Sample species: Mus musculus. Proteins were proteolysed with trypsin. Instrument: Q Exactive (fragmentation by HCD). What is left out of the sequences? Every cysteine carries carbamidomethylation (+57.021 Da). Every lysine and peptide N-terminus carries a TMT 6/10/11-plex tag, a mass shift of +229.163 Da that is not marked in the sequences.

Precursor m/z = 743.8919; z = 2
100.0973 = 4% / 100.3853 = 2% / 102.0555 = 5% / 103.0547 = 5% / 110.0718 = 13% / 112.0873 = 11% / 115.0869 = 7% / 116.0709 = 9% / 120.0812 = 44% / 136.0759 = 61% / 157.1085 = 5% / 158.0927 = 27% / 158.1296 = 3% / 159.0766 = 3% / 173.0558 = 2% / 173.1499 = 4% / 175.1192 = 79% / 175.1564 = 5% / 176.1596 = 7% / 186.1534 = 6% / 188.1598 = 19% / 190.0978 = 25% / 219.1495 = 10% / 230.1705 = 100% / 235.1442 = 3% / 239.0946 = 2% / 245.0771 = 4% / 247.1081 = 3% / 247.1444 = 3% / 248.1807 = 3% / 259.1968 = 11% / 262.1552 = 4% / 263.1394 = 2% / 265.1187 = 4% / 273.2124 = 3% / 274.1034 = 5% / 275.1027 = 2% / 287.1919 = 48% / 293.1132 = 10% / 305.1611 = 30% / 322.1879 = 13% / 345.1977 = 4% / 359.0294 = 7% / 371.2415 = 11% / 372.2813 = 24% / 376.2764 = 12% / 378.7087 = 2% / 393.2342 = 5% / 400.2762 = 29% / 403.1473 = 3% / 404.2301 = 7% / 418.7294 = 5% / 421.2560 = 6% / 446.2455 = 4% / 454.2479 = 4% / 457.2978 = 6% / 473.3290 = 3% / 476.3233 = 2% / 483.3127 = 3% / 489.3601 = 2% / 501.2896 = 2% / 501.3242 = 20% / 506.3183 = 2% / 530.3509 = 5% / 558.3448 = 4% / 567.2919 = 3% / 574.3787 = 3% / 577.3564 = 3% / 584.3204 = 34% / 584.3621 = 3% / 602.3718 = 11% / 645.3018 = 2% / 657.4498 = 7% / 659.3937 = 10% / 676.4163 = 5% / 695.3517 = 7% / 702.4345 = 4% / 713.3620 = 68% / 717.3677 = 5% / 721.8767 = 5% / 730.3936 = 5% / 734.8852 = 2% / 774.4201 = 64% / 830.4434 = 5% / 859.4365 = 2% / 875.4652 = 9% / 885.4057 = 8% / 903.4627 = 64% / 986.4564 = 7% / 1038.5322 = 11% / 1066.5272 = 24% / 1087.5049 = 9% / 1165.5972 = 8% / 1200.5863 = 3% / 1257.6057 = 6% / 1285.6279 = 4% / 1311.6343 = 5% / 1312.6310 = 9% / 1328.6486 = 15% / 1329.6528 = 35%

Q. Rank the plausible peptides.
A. GLTTGDEYVFR, 0.99

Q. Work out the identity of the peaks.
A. 102.0555 immonium E | 112.0873 immonium R-NH3 | 120.0812 immonium F | 136.0759 immonium Y | 157.1085 y1-H2O | 158.0927 y1-NH3 | 159.0766 TG internal | 173.0558 GD internal | 175.1192 y1 | 219.1495 VF-CO internal | 230.1705 cleaved tag | 235.1442 YV-CO internal | 245.0771 DE internal | 247.1444 VF internal | 259.1968 a1 | 263.1394 YV internal | 265.1187 EY-CO internal | 274.1034 TGD internal | 275.1027 EY-H2O internal | 287.1919 b1 | 293.1132 EY internal | 305.1611 y2-NH3 | 322.1879 y2 | 372.2813 a2 | 400.2762 b2 | 403.1473 TGDE internal | 404.2301 y3-NH3 | 421.2560 y3 | 473.3290 a3 | 483.3127 b3-H2O | 501.3242 b3 | 567.2919 y4-NH3 | 574.3787 a4 | 584.3204 y4 | 584.3621 b4-H2O | 602.3718 b4 | 659.3937 b5 | 695.3517 y5-H2O | 713.3620 y5 | 734.8852 precursor-H2O(2+) | 774.4201 b6 | 875.4652 a7 | 885.4057 y7 | 903.4627 b7 | 986.4564 y8 | 1038.5322 a8 | 1066.5272 b8 | 1087.5049 y9 | 1165.5972 b9 | 1200.5863 y10

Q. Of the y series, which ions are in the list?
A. y1, y2, y3, y4, y5, y7, y8, y9 and y10.